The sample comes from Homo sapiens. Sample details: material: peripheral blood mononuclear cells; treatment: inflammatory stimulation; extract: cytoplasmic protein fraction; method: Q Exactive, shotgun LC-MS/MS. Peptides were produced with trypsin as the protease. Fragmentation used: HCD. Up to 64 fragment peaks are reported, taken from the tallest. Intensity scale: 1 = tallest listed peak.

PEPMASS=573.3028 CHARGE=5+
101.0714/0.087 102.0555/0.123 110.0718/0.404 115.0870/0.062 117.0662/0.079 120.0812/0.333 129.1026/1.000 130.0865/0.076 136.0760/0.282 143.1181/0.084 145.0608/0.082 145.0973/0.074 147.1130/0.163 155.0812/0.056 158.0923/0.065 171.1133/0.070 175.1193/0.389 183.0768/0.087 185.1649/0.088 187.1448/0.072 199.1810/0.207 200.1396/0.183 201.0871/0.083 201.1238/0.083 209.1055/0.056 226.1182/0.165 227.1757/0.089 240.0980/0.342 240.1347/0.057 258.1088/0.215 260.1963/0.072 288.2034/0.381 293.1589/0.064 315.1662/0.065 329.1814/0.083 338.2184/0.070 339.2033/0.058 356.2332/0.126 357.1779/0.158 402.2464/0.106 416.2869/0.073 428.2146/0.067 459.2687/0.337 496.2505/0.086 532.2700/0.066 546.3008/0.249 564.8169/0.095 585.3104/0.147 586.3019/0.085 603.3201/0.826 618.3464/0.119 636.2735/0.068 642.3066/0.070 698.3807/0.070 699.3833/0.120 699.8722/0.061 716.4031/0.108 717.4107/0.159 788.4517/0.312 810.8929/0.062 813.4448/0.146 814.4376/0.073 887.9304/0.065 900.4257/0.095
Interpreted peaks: 175.12 y1 +R | 288.20 y2 +L | 402.25 y3 +N | 459.27 y4 +G | 546.30 y5 +S | 603.32 y6 +G | 716.40 y7 +L | 356.23 b3 +KNI | 496.25 b9^2 | 642.31 b11^2 +YE | 158.09 y1-NH3 | 585.31 y6-H2O | 586.30 y6-NH3 | 293.16 y6-H2O^2 | 699.38 y7-NH3 | 226.12 b2-NH3 | 338.22 b3-H2O | 339.20 b3-NH3 | 117.07 int. GS-CO | 143.12 int. LG-CO | 145.06 int. GS | 171.11 int. LG | 183.08 int. AE-H2O | 199.18 int. LL-CO | 201.09 int. AE | 209.11 int. HA | 227.18 int. LL | 315.17 int. LGSG | 636.27 int. PEGSHQ | 101.07 imm(Q) | 102.06 imm(E) | 110.07 imm(H) | 136.08 imm(Y)
Proposed sequence: KNIPEGSHQYELLKHAEATLGSGNLR
Confidence in the match: 0.90
Precursor mass error: -0.3 ppm | Backbone bonds with an ion: 10 of 25 | Precursor neutral mass: 2861.478 Da | Order taken from the database: K1-I3, P4-Q9, Y10-E11, L12-T19